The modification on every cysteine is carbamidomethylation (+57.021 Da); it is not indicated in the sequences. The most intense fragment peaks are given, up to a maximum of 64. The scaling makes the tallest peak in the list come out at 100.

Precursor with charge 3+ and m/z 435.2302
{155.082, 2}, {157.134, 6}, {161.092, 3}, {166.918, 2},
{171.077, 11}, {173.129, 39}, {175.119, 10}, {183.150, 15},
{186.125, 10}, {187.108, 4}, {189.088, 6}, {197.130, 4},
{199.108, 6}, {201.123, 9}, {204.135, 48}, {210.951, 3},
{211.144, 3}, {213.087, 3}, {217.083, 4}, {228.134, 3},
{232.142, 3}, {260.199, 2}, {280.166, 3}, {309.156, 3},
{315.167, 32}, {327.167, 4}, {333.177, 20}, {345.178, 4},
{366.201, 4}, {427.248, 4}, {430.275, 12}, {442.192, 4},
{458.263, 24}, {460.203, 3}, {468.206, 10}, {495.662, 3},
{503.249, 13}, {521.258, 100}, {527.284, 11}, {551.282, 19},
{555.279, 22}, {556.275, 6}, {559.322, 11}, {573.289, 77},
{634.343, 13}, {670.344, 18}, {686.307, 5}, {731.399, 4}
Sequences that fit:
- KSEIDPLSTEGK [near certain]
Chemical formula: C55H94N14O22 | Matched intensity: 79% | Cleavages seen: 7 of 11 | Protein: ABC transporter (THAPSDRAFT_22016, B8BWG8) | Measured neutral mass: 1302.669 Da | Residues the ladder does not order: K1-E3, S8-T9, G11-K12
Marked peaks:
204.135,y(2) +GK
333.177,y(3) +E
521.258,y(5) +ST
634.343,y(6) +L
731.399,y(7) +P
366.201,y(7) 2+
345.178,b(3) +KSE
458.263,b(4) +I
573.289,b(5) +D
670.344,b(6) +P
186.125,y(2)-H2O
187.108,y(2)-NH3
315.167,y(3)-H2O
503.249,y(5)-H2O
199.108,b(2)-NH3
327.167,b(3)-H2O
555.279,b(5)-H2O
161.092,int. ST-CO
171.077,int. ST-H2O
173.129,int. LS-CO
183.150,int. PL-CO
189.088,int. ST
201.123,int. LS
211.144,int. PL
213.087,int. DP
217.083,int. SE

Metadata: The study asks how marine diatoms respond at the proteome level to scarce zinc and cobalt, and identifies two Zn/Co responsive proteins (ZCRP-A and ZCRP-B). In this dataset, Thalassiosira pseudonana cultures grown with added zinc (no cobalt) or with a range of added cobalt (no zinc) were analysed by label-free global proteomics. The sample: organism: Thalassiosira pseudonana; strain: CCMP1335; material: whole cells; treatment: cobalt added (no zinc); time: log phase; medium: EDTA-buffered trace metal seawater medium. The proteins had been digested by trypsin. Measurements were performed with Q Exactive as the instrument.